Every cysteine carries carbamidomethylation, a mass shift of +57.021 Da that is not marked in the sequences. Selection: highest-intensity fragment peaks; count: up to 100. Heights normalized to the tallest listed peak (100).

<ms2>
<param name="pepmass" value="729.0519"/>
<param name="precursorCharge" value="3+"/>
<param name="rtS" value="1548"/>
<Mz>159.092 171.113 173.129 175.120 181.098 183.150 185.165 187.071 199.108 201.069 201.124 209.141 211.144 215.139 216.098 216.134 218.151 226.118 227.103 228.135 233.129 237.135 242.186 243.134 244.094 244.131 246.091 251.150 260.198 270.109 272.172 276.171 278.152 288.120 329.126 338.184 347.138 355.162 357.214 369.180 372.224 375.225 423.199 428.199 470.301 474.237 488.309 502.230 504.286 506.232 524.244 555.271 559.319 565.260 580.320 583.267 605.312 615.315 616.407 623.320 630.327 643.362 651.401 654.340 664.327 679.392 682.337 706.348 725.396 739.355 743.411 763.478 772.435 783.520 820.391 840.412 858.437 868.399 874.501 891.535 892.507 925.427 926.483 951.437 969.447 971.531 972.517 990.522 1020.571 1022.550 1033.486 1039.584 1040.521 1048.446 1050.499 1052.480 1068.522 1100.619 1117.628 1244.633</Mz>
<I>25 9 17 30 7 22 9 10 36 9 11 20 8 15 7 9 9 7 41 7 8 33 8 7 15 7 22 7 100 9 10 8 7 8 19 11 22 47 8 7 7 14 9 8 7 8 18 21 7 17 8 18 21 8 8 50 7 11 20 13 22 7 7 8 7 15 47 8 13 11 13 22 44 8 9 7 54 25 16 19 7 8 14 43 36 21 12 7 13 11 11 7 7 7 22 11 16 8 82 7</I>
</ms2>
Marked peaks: 260.20 is y2 +LK, 375.23 is y3 +D, 488.31 is y4 +L, 616.41 is y5 +K, 763.48 is y6 +F, 891.54 is y7 +Q, 1020.57 is y8 +E, 1117.63 is y9 +P, 559.32 is y9(2+), 246.09 is b2 +MN, 347.14 is b3 +T, 583.27 is b5 +VH, 682.34 is b6 +V, 739.36 is b7 +G, 868.40 is b8 +E, 969.45 is b9 +T, 1068.52 is b10 +V, 242.19 is y2-H2O, 357.21 is y3-H2O, 470.30 is y4-H2O, 874.50 is y7-NH3, 329.13 is b3-H2O, 428.20 is b4-H2O, 565.26 is b5-H2O, 664.33 is b6-H2O, 951.44 is b9-H2O, 1050.50 is b10-H2O, 840.41 is b15-H2O(2+), 555.27 is a5, 654.34 is a6, 1040.52 is a10, 173.13 is internal-TV-CO, 187.07 is internal-GE, 199.11 is internal-PE-CO, 201.12 is internal-TV, 209.14 is internal-VH-CO, 216.10 is internal-NT, 227.10 is internal-PE, 237.14 is internal-VH, 270.11 is internal-GET-H2O, 276.17 is internal-FK, 288.12 is internal-GET, 338.18 is internal-TVH, 355.16 is internal-PEQ, 423.20 is internal-HVGE, 502.23 is internal-PEQF, 504.29 is internal-FKLD, 630.33 is internal-PEQFK, 743.41 is internal-PEQFKL
Interpretation: MNTVHVGETVPEQFKLDLK
ID confidence: 99%
Monoisotopic mass: 2184.1249 Da; Precursor error: +4.1 ppm; Matched intensity: 63%; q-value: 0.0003; From protein: Bacterioferritin (bfrB, A0A0K2G8K8); Measured neutral mass: 2184.134 Da

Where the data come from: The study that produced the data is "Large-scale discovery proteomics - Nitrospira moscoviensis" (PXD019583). organism=Nitrospira moscoviensis. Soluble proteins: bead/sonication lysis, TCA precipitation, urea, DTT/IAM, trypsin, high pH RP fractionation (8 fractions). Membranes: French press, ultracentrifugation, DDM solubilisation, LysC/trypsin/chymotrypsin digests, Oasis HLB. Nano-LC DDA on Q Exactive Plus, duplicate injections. The sample: strain: M-1; genome: NZ_CP011801.1; material: cells; medium: NOB mineral salts medium with nitrite; setting: membrane bioreactor, steady state; extract: membrane protein fraction (DDM solubilised). Protease used: trypsin.